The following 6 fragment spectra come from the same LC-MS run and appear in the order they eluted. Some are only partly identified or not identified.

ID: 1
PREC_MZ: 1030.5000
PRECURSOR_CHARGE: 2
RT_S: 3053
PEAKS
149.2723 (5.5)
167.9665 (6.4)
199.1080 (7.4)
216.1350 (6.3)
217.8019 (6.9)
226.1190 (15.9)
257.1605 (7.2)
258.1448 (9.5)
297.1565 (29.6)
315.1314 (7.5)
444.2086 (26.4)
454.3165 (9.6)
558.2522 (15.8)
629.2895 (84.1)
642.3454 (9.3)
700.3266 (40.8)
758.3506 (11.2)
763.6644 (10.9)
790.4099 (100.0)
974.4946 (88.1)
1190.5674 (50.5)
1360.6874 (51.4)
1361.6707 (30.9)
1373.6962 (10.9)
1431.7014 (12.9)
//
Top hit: (cam)-VSAENAAGLSEPSPPSAYQK 0.40 or another sequence or form 0.60
Peak assignments: 216.14 is a2, 226.12 is b2-H2O, 257.16 is y2-H2O, 258.14 is y2-NH3, 297.16 is b3-H2O, 315.13 is internal-AEN, 444.21 is b4, 558.25 is b5, 629.29 is b6, 700.33 is b7, 790.41 is y7, 974.49 is y9, 1190.57 is y11, 1360.69 is y13, 1431.70 is y14

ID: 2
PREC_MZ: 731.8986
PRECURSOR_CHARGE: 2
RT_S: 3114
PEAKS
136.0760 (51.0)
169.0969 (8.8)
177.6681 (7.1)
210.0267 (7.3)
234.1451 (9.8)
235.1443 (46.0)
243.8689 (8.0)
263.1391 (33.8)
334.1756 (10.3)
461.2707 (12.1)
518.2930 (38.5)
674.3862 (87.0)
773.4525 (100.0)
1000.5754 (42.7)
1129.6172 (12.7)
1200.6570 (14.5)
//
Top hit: VYAENIVGVGK(fo)ASK 0.90
Formula: C65H107N17O21 | Cleavages seen: 8 of 13
Peak assignments: 136.08 is imm(Y), 234.15 is y2, 235.14 is a2, 263.14 is b2, 334.18 is b3, 461.27 is y4, 518.29 is y5, 674.39 is y7, 773.45 is y8, 1000.58 is y10, 1129.62 is y11, 1200.66 is y12

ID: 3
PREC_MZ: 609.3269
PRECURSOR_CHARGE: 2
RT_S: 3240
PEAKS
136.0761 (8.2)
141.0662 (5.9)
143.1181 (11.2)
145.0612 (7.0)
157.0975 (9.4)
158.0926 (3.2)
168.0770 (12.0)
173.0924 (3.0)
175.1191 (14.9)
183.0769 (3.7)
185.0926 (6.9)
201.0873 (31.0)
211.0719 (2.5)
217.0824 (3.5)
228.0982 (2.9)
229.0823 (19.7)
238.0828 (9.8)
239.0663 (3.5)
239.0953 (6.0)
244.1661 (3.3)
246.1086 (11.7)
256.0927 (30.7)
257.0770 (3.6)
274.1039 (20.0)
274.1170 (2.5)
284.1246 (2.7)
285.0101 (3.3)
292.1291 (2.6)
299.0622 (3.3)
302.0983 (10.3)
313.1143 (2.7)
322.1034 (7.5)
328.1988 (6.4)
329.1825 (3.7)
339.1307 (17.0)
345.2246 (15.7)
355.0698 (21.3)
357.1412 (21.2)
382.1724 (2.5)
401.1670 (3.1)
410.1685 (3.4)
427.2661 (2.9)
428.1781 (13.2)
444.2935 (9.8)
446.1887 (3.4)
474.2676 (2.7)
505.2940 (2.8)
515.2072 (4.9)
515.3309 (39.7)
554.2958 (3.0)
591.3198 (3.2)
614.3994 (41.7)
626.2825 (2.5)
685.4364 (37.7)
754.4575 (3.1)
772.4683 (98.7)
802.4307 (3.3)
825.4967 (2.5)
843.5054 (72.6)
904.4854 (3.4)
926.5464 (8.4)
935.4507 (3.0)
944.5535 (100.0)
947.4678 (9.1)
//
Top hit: (cam)-DTTASAVAVGLR 0.60 or D(cam)TTASAVAVGLR 0.10 or another sequence or form 0.30
The fragments leave the site open.
Peak assignments (best match): 145.06 is a1, 157.10 is internal-VG, 158.09 is y1-NH3, 173.09 is internal-TA, 175.12 is y1, 246.11 is a2, 256.09 is b2-H2O, 274.10 is b2, 328.20 is y3-NH3, 329.18 is internal-ASAV, 345.22 is y3, 357.14 is b3-H2O, 427.27 is y4-NH3, 428.18 is b4-H2O, 444.29 is y4, 446.19 is b4, 515.21 is b5-H2O, 515.33 is y5, 614.40 is y6, 685.44 is y7, 754.46 is y8-H2O, 772.47 is y8, 825.50 is y9-H2O, 843.51 is y9, 926.55 is y10-H2O, 944.55 is y10

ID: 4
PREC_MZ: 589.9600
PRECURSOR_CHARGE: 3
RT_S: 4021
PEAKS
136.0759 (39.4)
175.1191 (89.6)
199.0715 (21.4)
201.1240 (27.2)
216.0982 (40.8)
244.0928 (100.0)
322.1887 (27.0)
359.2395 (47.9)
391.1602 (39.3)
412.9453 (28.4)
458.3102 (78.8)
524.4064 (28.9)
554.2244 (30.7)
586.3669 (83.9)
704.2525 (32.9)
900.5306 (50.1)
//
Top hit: (cam)-GEFYNEASNLQVAIR 0.75 or another sequence or form 0.25
Peak assignments: 136.08 is imm(Y), 175.12 is y1, 216.10 is a2, 244.09 is b2, 359.24 is y3, 391.16 is b3, 458.31 is y4, 554.22 is b4, 586.37 is y5, 900.53 is y8

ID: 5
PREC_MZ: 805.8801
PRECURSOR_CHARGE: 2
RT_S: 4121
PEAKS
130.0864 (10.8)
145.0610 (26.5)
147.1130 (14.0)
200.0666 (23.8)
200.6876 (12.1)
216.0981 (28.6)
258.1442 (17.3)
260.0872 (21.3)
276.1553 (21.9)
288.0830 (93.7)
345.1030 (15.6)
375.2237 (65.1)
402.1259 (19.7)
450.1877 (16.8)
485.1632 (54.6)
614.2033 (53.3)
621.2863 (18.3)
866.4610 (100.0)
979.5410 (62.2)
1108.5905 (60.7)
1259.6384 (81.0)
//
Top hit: (cam)-DDGGTEITNYIVEK 0.70 or another sequence or form 0.30
Peak assignments: 130.09 is y1-NH3, 145.06 is a1, 147.11 is y1, 216.10 is internal-TN, 258.14 is y2-H2O, 260.09 is a2, 276.16 is y2, 288.08 is b2, 345.10 is b3, 375.22 is y3, 402.13 is b4, 485.16 is b5-H2O, 614.20 is b6-H2O, 866.46 is y7, 979.54 is y8, 1108.59 is y9

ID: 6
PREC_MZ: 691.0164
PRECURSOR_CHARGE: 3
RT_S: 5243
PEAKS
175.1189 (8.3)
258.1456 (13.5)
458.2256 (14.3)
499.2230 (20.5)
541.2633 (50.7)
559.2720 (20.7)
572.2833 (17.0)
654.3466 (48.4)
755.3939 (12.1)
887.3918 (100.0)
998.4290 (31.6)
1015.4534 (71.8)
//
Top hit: (cam)-VTEATITGLIQGEEYSFR 0.40 or another sequence or form 0.60
Peak assignments: 175.12 is y1, 258.15 is b2, 458.23 is b4, 499.22 is y8-H2O++, 541.26 is b5-H2O, 559.27 is b5, 572.28 is y4, 654.35 is b6-H2O, 755.39 is b7-H2O, 887.39 is y7, 998.43 is y8-NH3, 1015.45 is y8

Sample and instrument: Derived from Mus musculus. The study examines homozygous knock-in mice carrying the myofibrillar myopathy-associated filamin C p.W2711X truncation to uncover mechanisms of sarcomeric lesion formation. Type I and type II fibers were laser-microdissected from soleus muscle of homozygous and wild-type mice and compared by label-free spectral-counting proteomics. Experimental condition: material: soleus muscle fiber sarcoplasm, laser-microdissected; extract: tryptic digest. Peptides were generated by digestion with trypsin. What were the spectra measured on? Q Exactive.